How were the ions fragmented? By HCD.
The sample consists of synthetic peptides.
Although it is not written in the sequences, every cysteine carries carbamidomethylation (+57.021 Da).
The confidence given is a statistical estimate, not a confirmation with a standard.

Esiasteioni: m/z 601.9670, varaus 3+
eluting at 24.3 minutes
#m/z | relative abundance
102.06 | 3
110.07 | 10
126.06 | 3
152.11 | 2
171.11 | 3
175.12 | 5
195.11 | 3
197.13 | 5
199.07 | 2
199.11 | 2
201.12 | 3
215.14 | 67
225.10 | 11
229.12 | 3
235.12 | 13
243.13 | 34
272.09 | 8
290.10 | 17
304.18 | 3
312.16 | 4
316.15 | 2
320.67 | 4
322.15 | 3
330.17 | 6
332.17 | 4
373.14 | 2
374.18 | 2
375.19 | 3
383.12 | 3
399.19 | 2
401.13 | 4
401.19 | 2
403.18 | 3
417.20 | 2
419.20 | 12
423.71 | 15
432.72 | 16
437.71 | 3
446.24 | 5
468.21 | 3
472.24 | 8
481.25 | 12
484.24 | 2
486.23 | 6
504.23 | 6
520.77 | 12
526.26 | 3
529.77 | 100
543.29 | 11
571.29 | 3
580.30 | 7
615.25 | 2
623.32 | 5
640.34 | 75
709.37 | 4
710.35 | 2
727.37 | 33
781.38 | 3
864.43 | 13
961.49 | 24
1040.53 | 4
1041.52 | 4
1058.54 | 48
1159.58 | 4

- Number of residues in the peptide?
  Residues: 17.

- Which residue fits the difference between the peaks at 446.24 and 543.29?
  Gap of 97.05 observed, consistent with residue mass 97.05 for proline (P).

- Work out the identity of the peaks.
  immonium E 102.06
immonium H 110.07
int TP-CO 171.11
y1 175.12
int PP 195.11
int TP 199.11
int DL-CO 201.12
a2 215.14
int HS 225.10
int DL 229.12
int PH 235.12
b2 243.13
int SSD-H2O 272.09
int SSD 290.10
b3-H2O 312.16
int SDL 316.15
y6(2+) 320.67
int PHS 322.15
b3 330.17
int PPH 332.17
b4-H2O 399.19
int SSDL 403.18
b4 417.20
int PPHS 419.20
y8-H2O(2+) 423.71
y8(2+) 432.72
y4 446.24
y9-H2O(2+) 472.24
y9(2+) 481.25
y10-H2O(2+) 520.77
y5-NH3 526.26
y10(2+) 529.77
y5 543.29
y11-H2O(2+) 571.29
y11(2+) 580.30
y6-NH3 623.32
y6 640.34
y7-H2O 709.37
y7-NH3 710.35
y7 727.37
y15(2+) 781.38
y8 864.43
y9 961.49
y10-H2O 1040.53
y10 1058.54
y11 1159.58

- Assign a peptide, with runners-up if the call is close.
  LESSDLTPPHSPPPSSR
Conf.: near certain